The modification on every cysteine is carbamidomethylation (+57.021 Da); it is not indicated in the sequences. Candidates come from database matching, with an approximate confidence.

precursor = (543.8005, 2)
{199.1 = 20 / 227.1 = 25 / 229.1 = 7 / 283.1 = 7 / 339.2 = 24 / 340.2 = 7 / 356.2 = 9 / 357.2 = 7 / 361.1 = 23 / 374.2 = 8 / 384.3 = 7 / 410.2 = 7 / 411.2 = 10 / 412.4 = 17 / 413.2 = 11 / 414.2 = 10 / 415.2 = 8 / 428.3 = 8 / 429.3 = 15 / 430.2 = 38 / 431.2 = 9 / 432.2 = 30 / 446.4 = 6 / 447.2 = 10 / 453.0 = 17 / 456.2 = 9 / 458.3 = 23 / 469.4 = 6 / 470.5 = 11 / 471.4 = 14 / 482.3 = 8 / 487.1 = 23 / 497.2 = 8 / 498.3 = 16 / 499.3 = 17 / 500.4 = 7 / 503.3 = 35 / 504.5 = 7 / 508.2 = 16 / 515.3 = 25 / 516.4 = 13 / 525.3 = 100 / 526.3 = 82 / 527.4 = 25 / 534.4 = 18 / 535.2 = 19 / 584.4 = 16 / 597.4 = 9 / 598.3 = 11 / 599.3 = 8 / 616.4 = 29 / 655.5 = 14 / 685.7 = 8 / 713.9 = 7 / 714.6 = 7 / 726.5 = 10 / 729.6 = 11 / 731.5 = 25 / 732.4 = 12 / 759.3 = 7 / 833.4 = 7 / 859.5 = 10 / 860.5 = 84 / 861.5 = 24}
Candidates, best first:
- LLEDLAAWR | very high
PTMs: none | Formula: C50H79N13O14 | Monoisotopic mass: 1085.5869 Da | Precursor mass error: -0.5 ppm | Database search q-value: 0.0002 | Protein: Glycosyl transferase family 51 domain-containing protein (MXAN_0754, Q1DEA3) | Position in protein: 229-237
Explained peaks:
{199.1 = 20 [a2] / 227.1 = 25 [b2] / 229.1 = 7 [?] / 283.1 = 7 [?] / 339.2 = 24 [?] / 340.2 = 7 [?] / 356.2 = 9 [b3] / 357.2 = 7 [?] / 361.1 = 23 [y2] / 374.2 = 8 [?] / 384.3 = 7 [?] / 410.2 = 7 [?] / 411.2 = 10 [?] / 412.4 = 17 [?] / 413.2 = 11 [?] / 414.2 = 10 [?] / 415.2 = 8 [?] / 428.3 = 8 [?] / 429.3 = 15 [?] / 430.2 = 38 [?] / 431.2 = 9 [?] / 432.2 = 30 [y3] / 446.4 = 6 [?] / 447.2 = 10 [?] / 453.0 = 17 [?] / 456.2 = 9 [?] / 458.3 = 23 [?] / 469.4 = 6 [?] / 470.5 = 11 [?] / 471.4 = 14 [b4] / 482.3 = 8 [?] / 487.1 = 23 [?] / 497.2 = 8 [?] / 498.3 = 16 [?] / 499.3 = 17 [?] / 500.4 = 7 [?] / 503.3 = 35 [y4] / 504.5 = 7 [y4 iso1] / 508.2 = 16 [?] / 515.3 = 25 [?] / 516.4 = 13 [?] / 525.3 = 100 [?] / 526.3 = 82 [?] / 527.4 = 25 [?] / 534.4 = 18 [?] / 535.2 = 19 [?] / 584.4 = 16 [b5] / 597.4 = 9 [?] / 598.3 = 11 [?] / 599.3 = 8 [?] / 616.4 = 29 [y5] / 655.5 = 14 [b6] / 685.7 = 8 [?] / 713.9 = 7 [?] / 714.6 = 7 [?] / 726.5 = 10 [b7] / 729.6 = 11 [?] / 731.5 = 25 [y6] / 732.4 = 12 [y6 iso1] / 759.3 = 7 [?] / 833.4 = 7 [?] / 859.5 = 10 [?] / 860.5 = 84 [y7] / 861.5 = 24 [y7 iso1]}

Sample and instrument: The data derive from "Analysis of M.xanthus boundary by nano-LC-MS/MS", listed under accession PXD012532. The sample derives from Myxococcus xanthus DK 1622. The sample: strain: DK1622; material: colony cells from interaction zone; medium: CTT agar (1.5%); pairing: wild type with wild type (non-boundary); genotype: wild type. The sample was digested using trypsin. MS2 spectra: CID, acquired on LTQ Orbitrap Velos. Fragment m/z values are accurate only to about 0.5.